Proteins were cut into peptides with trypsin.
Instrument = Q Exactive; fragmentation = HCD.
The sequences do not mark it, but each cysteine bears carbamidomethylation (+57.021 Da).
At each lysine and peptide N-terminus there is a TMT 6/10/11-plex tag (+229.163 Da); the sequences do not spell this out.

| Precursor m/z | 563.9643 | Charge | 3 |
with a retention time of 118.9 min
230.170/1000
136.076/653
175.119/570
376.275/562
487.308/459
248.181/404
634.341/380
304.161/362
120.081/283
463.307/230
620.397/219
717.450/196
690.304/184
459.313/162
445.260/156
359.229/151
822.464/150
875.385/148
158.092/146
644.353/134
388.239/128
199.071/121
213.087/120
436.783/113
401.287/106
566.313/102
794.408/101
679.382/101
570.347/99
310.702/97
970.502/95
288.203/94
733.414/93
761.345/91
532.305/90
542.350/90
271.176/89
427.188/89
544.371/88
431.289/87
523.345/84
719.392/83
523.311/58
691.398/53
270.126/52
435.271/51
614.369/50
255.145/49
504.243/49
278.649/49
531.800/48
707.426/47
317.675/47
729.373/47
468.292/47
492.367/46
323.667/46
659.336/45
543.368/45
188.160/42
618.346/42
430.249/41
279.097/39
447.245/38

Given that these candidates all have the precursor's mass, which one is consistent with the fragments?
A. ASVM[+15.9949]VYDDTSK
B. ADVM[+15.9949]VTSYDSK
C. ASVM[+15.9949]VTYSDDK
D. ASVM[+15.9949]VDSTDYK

The answer is A.

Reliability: near certain
Fragment matches: tag ion (230.170), imm(Y) (136.076), y1 (376.275), b3 (487.308), b4 (634.341), y2 (463.307), a3 (459.313), b2 (388.239), y5 (794.408), y4 (679.382), b4-CH4SO (570.347), b5 (733.414)